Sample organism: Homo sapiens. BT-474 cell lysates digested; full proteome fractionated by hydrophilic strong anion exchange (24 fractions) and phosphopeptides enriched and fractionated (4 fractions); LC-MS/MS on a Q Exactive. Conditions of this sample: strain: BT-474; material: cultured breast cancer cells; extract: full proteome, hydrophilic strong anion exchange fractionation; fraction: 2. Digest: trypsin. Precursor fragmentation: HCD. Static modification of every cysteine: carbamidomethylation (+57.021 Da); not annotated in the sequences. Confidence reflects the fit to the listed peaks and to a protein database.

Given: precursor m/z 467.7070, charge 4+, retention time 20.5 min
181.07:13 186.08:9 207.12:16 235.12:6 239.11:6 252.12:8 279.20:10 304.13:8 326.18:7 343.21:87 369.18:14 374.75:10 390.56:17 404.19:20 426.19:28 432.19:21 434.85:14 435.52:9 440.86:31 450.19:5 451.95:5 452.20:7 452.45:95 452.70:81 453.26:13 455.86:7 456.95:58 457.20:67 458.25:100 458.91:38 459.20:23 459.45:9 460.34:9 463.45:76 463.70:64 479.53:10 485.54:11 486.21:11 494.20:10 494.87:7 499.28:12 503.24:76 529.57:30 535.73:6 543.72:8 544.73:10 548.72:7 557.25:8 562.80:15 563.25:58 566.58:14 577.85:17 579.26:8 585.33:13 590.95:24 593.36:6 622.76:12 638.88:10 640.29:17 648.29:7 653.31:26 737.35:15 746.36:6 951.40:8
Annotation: y(3) +PAR (343.21), y(4) +C (503.24), y(4)²⁺ (252.12), y(5) +H (640.29), y(6) +P (737.35), y(6)²⁺ (369.18), y(10)²⁺ (622.76), y(13)³⁺ +GER (529.57), y(14)³⁺ +T (563.25), b(1) +(carb)-H (181.07), b(8)²⁺ (486.21), b(11)³⁺ +CPH (455.86), y(3)-NH3 (326.18), b(5)-NH3²⁺ (304.13), precursor-NH3⁴⁺ (463.45), precursor-NH3⁴⁺ M+1 (463.70)
Call: (carb)-HTGERPYSCPHCPAR
How sure: 0.99
Molecular formula: C76H114N28O24S2; Precursor error: -0.7 ppm; Cleavages seen: 8 of 14; Species: Homo sapiens; Precursor neutral mass: 1866.799 Da; Residues whose order the peaks leave open: G3-R5, P6-S8, P13-R15